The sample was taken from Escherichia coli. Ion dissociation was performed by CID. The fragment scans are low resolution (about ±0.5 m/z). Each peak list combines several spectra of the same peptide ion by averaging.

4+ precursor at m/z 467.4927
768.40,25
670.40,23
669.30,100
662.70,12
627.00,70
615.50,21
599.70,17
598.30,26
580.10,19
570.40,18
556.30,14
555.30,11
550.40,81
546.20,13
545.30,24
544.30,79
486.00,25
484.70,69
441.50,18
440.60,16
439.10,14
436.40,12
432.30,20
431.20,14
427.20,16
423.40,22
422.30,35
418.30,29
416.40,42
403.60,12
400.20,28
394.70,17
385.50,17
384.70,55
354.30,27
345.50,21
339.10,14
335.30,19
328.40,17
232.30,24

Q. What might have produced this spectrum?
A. HTMDIAVEAGNLAQAIGR 0.99

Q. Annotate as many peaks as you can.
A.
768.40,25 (b7)
670.40,23 (b6 iso1)
669.30,100 (b6)
662.70,12 (b13(2+))
627.00,70 (b12(2+))
615.50,21 (y6)
599.70,17 (?)
598.30,26 (b5)
580.10,19 (?)
570.40,18 (b11(2+) or a5)
556.30,14 (?)
555.30,11 (?)
550.40,81 (y11(2+))
546.20,13 (?)
545.30,24 (y5 iso1)
544.30,79 (y5)
486.00,25 (y10(2+))
484.70,69 (b9(2+))
441.50,18 (?)
440.60,16 (?)
439.10,14 (?)
436.40,12 (?)
432.30,20 (?)
431.20,14 (?)
427.20,16 (?)
423.40,22 (?)
422.30,35 (?)
418.30,29 (?)
416.40,42 (y4)
403.60,12 (?)
400.20,28 (?)
394.70,17 (?)
385.50,17 (?)
384.70,55 (b7(2+))
354.30,27 (?)
345.50,21 (?)
339.10,14 (?)
335.30,19 (b6(2+))
328.40,17 (?)
232.30,24 (y2)

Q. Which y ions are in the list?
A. y2, y4, y5, y6, y10 and y11.

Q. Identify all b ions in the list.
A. b5, b6, b7, b9, b12 and b13.

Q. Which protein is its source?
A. Transcription termination/antitermination protein NusA (nusA, P0AFF6), residues 303 to 320.

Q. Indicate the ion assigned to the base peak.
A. m/z 669.30 is b6: the first 6 residues (HTMDIA), charge 1+.